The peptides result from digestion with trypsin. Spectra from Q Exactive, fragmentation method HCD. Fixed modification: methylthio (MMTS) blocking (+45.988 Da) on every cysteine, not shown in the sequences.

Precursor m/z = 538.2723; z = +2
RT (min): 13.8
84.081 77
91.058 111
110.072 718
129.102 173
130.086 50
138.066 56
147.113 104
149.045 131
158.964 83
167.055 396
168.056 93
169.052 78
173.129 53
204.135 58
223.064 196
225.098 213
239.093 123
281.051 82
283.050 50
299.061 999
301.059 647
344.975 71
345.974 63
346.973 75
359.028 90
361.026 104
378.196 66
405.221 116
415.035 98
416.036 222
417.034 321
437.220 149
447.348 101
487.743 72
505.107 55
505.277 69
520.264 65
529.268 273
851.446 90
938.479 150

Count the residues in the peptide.
11 residues long.

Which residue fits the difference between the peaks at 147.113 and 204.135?
Gap 57.022: glycine (G), residue mass 57.021.

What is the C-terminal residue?
Residue: lysine (K).

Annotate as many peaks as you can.
* 84.081 = imm K-NH3
* 110.072 = imm H
* 129.102 = y1-H2O
* 130.086 = y1-NH3
* 147.113 = y1
* 204.135 = y2
* 225.098 = b2
* 378.196 = y4
* 529.268 = precursor-H2O++
* 851.446 = y9
* 938.479 = y10

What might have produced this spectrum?
HSSSVSLSSGK
Confidence: 99%